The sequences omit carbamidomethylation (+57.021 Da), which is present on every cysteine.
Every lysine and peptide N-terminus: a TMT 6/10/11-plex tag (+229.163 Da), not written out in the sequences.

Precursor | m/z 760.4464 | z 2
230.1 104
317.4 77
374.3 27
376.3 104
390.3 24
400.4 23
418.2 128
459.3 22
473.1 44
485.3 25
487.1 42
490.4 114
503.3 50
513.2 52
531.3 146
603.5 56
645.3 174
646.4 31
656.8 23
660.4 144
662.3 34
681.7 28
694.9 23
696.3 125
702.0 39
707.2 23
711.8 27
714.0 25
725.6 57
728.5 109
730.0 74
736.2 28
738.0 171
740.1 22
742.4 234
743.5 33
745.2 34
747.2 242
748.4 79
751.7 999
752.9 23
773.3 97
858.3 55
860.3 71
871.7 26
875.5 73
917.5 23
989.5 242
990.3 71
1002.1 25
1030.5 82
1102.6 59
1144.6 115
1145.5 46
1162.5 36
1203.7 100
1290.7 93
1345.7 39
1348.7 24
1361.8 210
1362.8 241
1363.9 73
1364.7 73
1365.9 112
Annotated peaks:
376.3 y1 +K
490.4 y2 +N
660.4 y4 +GL
747.2 y5 +S
374.3 y5^2
875.5 y6 +Q
989.5 y7 +N
1102.6 y8 +I
1203.7 y9 +T
418.2 b2 +ST
531.3 b3 +I
645.3 b4 +N
773.3 b5 +Q
860.3 b6 +S
917.5 b7 +G
1030.5 b8 +L
1144.6 b9 +N
513.2 b3-H2O
390.3 a2
503.3 a3
751.7 precursor-H2O^2
646.4 b4 isotope
748.4 y5 isotope
1145.5 b9 isotope
Top hit: STINQSGLNK
ID confidence: very high
Not ruled out: -
Molecular formula: C59[13C]8H116N16[15N]2O21 | Calculated monoisotopic mass: 1518.8772 Da | Bond coverage: 9 of 9 | Stretches of unproven order: none

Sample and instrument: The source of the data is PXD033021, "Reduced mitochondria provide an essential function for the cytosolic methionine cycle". The sample was sourced from Paratrimastix pyriformis. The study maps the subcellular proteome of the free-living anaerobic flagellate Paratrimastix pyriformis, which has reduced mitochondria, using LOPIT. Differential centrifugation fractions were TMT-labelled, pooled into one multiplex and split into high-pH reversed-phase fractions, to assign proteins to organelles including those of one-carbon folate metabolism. Recorded for this sample: material: cells; tmt channels: differential centrifugation subcellular fractions (LOPIT). Digest: trypsin. Note that the data were acquired on Orbitrap Fusion with CID fragmentation. Fragment masses are of low resolution, good to about 0.5 m/z.